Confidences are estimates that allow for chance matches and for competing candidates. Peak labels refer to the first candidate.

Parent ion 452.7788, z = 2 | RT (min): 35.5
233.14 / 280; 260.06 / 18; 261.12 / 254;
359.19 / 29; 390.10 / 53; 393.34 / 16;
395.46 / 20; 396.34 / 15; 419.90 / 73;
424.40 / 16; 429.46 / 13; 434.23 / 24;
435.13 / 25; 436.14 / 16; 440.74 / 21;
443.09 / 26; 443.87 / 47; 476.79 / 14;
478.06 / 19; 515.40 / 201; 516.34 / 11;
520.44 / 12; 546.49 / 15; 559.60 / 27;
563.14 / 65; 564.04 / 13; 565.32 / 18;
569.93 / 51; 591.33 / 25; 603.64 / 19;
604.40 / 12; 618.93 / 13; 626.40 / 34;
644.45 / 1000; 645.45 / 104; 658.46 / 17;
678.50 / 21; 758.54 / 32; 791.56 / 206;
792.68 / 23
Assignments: 359.19 -> y3 +VIK, 515.40 -> y5 +GV, 644.45 -> y6 +E, 791.56 -> y7 +F, 261.12 -> b2 +IF, 390.10 -> b3 +E, 758.54 -> b7, 626.40 -> y6-H2O, 233.14 -> a2, 443.87 -> parent-H2O++, 516.34 -> y5 isotope, 792.68 -> y7 isotope
Top hit: IFEGVVIK
Reliability: 0.99
Modified residues: none; Formula: C44H73N9O11; Precursor mass error: +0.1 ppm; Explained intensity: 75%; Bond coverage: 5 of 7; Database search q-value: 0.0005; Precursor neutral mass: 903.543 Da; Termini: one end was not made by the enzyme; Order not fixed by the main ion series: G4-V5, V6-I7

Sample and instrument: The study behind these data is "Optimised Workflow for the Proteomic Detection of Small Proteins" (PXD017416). Organism of origin: Bacillus subtilis subsp. subtilis str. 168. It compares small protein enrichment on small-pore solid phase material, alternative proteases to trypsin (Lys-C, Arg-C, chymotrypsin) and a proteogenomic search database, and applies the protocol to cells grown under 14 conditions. The sample: strain: 168 trp+; material: cells (intracellular proteins); extract: Lys-C digest; method: LTQ Orbitrap Elite, CID. Enzyme used for proteolysis: trypsin. MS/MS fragmentation: CID. Fragment m/z values are accurate only to about 0.5.